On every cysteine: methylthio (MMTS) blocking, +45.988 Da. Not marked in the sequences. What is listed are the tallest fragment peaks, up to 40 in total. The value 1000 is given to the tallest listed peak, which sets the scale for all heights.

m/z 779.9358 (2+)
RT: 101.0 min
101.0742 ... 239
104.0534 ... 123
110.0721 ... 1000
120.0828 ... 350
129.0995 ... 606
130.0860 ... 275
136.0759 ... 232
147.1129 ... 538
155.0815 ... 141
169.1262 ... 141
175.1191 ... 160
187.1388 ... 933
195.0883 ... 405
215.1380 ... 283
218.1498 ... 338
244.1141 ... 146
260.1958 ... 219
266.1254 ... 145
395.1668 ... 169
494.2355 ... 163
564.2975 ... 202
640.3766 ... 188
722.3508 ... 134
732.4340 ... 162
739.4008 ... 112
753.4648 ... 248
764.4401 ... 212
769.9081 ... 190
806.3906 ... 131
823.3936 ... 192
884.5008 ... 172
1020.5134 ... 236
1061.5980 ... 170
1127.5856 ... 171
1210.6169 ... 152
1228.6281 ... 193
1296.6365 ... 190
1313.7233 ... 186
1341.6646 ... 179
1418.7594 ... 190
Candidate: REILQIMNETLAK
Probability correct: 99%
Other candidates: none
Modifications: none
Chemical formula: C67H119N19O21S
Monoisotopic mass: 1557.8549 Da
Explained intensity: 25%
Bonds covered: 7 of 12
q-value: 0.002
Organism: Gallus gallus
Measured neutral mass: 1557.857 Da
Order not fixed by the main ion series: R1-Q5, N8-E9
Marked peaks:
- y1, 147.1129
- y2, 218.1498
- y1-NH3, 130.0860
- b6, 753.4648
- b9^2, 564.2975
- b10, 1228.6281
- b5, 640.3766
- b7, 884.5008
- b9, 1127.5856
- b10-H2O, 1210.6169
- M immonium, 104.0534

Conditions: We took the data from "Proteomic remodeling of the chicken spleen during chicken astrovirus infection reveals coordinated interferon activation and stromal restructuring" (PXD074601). The sample comes from Gallus gallus. Recorded for this sample: strain: specific-pathogen-free White Leghorn; material: spleen; time: 4 days post-infection. Protease used: trypsin. Data were collected on Q Exactive.